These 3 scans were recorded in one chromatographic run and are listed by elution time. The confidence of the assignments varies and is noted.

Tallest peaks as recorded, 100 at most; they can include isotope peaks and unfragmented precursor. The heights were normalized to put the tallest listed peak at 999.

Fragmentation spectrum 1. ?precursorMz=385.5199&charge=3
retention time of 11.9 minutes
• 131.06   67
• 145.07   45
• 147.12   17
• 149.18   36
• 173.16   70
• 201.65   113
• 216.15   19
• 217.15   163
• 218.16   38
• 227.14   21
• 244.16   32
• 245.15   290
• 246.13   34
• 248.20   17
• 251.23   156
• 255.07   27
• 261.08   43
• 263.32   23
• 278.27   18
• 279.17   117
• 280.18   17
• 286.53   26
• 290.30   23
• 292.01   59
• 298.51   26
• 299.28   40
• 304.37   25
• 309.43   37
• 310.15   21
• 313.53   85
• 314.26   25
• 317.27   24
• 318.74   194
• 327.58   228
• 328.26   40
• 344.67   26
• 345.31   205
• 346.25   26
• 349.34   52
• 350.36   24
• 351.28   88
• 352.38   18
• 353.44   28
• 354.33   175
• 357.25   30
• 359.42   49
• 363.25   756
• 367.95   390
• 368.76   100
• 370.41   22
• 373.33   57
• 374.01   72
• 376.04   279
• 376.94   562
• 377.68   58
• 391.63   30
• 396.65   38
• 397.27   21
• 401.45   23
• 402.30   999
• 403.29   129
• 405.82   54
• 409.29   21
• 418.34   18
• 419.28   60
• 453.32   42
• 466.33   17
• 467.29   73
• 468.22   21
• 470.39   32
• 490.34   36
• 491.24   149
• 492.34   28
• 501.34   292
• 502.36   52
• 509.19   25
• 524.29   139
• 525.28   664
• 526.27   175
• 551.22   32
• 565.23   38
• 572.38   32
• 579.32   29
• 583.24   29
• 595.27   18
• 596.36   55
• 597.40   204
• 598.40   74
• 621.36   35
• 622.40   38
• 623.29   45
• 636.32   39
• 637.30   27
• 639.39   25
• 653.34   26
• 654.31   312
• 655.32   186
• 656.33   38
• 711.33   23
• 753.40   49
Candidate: SQHN(+0.98)DAVGPTK [75%]; else SQ(+0.98)HNDAVGPTK [20%]
Same sequence; the site is what is uncertain.
Observed mass: 1153.538 Da
Fragment assignments (best match): y3 = 345.31; y4 = 402.30; y4²⁺ = 201.65; y5 = 501.34; y5²⁺ = 251.23; y6 = 572.38; b2 = 216.15; b5 = 583.24; b6 = 654.31; b6²⁺ = 327.58; b7 = 753.40; b7²⁺ = 376.94; y10-H2O²⁺ = 525.28; b6-H2O²⁺ = 318.74; y4 M+1 = 403.29; y5 M+1 = 502.36

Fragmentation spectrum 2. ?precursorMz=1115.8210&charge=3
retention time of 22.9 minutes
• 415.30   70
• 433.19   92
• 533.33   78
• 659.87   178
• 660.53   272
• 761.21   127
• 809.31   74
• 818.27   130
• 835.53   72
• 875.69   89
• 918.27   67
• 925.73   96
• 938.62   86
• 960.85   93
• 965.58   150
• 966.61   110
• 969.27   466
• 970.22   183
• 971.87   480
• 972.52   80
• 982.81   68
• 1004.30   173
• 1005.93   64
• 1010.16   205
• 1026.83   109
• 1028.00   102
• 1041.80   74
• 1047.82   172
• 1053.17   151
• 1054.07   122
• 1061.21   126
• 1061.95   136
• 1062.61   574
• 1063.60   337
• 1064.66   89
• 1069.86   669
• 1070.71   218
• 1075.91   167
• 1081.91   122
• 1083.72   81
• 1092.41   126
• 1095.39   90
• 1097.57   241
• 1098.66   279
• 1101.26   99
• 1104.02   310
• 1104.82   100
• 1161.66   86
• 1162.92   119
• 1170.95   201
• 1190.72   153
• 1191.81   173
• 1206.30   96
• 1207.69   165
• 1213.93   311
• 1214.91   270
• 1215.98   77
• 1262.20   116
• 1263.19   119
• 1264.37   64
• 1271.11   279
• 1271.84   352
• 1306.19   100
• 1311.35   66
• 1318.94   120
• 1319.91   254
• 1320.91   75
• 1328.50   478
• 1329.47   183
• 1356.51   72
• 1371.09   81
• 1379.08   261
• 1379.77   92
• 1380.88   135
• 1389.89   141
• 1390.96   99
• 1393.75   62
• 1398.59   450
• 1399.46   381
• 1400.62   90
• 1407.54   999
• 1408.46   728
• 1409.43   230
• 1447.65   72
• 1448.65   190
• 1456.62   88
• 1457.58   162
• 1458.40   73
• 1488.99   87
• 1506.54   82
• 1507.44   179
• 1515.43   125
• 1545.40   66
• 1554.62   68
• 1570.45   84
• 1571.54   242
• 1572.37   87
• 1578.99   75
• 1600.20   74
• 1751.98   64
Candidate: TSEDVGTNNSSNSN(+0.98)STNNSDKKPSSEESIEGK as its M+1 isotope [35%]; else TSEDVGTNNSSNSNSTNN(+0.98)SDKKPSSEESIEGK as its M+1 isotope [25%]; else TSEDVGTNNSSNSNSTN(+0.98)NSDKKPSSEESIEGK as its M+1 isotope [15%]; else TSEDVGTNNSSN(+0.98)SNSTNNSDKKPSSEESIEGK as its M+1 isotope [5%]
Observed mass: 3344.441 Da (M+1 peak)
Fragment assignments (best match): y5 = 533.33; y9 = 965.58; y10 = 1062.61; y12²⁺ = 659.87; y17²⁺ = 925.73; y18²⁺ = 969.27; y19²⁺ = 1026.83; y20²⁺ = 1069.86; y22²⁺ = 1170.95; y23²⁺ = 1213.93; y24²⁺ = 1271.11; y25²⁺ = 1328.50; y26²⁺ = 1379.08; y27²⁺ = 1407.54; y28²⁺ = 1456.62; y28³⁺ = 971.87; y30²⁺ = 1578.99; y31³⁺ = 1081.91; b4 = 433.19; b9 = 918.27; b11 = 1092.41; b12 = 1206.30; b29²⁺ = 1506.54; b30²⁺ = 1571.54; y28-H2O²⁺ = 1447.65; b4-H2O = 415.30; y11 or b23²⁺ = 1190.72; y9 M+1 = 966.61; y10 M+1 = 1063.60

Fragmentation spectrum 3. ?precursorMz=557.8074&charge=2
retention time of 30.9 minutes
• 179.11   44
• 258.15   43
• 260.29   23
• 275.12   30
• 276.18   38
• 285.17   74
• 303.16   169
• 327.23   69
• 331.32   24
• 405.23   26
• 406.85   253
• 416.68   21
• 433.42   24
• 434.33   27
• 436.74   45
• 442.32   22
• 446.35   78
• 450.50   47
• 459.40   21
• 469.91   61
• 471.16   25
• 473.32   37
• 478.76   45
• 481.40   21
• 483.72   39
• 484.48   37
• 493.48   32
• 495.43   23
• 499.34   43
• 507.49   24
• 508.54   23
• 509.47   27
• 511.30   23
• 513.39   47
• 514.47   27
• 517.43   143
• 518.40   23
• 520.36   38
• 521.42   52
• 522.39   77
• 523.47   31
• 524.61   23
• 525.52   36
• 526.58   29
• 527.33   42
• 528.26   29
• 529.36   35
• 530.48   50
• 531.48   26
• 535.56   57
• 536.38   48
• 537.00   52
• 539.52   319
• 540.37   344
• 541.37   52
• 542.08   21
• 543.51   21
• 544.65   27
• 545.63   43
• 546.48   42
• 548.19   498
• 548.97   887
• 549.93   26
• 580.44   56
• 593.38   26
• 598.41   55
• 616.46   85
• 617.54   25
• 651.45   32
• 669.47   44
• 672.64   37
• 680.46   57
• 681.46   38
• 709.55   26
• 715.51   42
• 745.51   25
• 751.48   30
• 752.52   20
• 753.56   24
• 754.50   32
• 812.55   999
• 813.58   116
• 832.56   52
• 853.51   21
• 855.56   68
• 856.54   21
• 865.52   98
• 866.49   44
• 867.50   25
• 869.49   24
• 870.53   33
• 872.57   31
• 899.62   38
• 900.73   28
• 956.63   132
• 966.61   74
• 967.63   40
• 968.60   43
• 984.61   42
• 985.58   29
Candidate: ASGSPVVAN(+0.98)ALK [98%]
Mods: deamidation on N9
Chemical formula: C48H83N13O17
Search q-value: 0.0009
Observed mass: 1113.600 Da
Fragment assignments: y2 = 260.29; y3 = 331.32; y4 = 446.35; y5 = 517.43; y6 = 616.46; y7 = 715.51; y8 = 812.55; y8²⁺ = 406.85; y9 = 899.62; y10 = 956.63; b4 = 303.16; b7 = 598.41; b8 = 669.47; b10 = 855.56; b11 = 968.60; b4-H2O = 285.17; b6-H2O = 481.40; b7-H2O = 580.44; b8-H2O = 651.45; precursor-H2O²⁺ = 548.97; y5 M+1 = 518.40; y6 M+1 = 617.54; y8 M+1 = 813.58; b10 M+1 = 856.54

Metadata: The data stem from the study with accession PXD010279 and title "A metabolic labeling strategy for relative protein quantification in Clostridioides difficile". The sample analysed here came from Clostridioides difficile 630. Experimental condition: strain: 630Δerm; material: cells; extract: cytosolic protein fraction; medium: brain heart infusion (BHI) complex medium; time: late exponential phase; internal standard: 15N-labelled cells grown on 15N-CDCM. Protease used: trypsin. Precursors were fragmented using CID; instrument: LTQ Orbitrap Velos. The fragment scans are low resolution (about ±0.5 m/z).